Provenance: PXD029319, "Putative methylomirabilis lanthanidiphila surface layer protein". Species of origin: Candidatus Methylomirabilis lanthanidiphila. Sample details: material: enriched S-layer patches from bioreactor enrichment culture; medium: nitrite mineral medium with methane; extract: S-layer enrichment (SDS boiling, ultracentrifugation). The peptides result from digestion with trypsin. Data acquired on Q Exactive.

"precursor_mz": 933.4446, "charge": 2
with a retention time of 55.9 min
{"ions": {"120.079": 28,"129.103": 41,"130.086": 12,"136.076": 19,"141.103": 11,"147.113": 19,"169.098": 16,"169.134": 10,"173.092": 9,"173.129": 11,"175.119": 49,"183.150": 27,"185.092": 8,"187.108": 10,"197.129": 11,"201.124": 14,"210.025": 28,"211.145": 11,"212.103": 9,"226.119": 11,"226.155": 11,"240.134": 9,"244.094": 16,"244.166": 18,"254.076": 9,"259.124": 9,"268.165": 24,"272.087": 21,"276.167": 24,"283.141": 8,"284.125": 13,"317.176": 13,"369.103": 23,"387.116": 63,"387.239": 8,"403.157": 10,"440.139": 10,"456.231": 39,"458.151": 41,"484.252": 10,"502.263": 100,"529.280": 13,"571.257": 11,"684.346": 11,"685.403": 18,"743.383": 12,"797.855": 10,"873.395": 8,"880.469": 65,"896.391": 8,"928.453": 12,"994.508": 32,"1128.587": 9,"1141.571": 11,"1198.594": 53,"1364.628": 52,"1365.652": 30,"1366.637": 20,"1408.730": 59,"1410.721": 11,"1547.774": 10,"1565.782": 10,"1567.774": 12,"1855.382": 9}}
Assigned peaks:
120.079 Imm-F
141.103 int AP-28
169.098 int AP
169.134 int PV-28
175.119 y1
183.150 int PI-28
197.129 int PV
211.145 int PI
212.103 int NP
244.094 a2
254.076 b2-18
268.165 int PIG
272.087 b2
284.125 int DAP
369.103 b3-18
387.116 b3
440.139 b4-18
456.231 y4
458.151 b4
529.280 int PIGFN
571.257 y5
684.346 y6
880.469 y8
994.508 y9
1141.571 y10
1198.594 y11
1408.730 y13
Ranking:
1. [+27.9949]-DQDAPIGFNPVLDHSGR	0.85
2. something else	0.15
Monoisotopic mass: 1864.8704 Da
Precursor error: +2.3 ppm
Matched intensity: 52%
From protein: Uncharacterized protein (MELA_02082, A0A564ZLG0)
Protein positions: 428-444
Taxon: Candidatus Methylomirabilis
Order not shown by the fragments: D1-Q2, P5-I6, P10-V11, H14-G16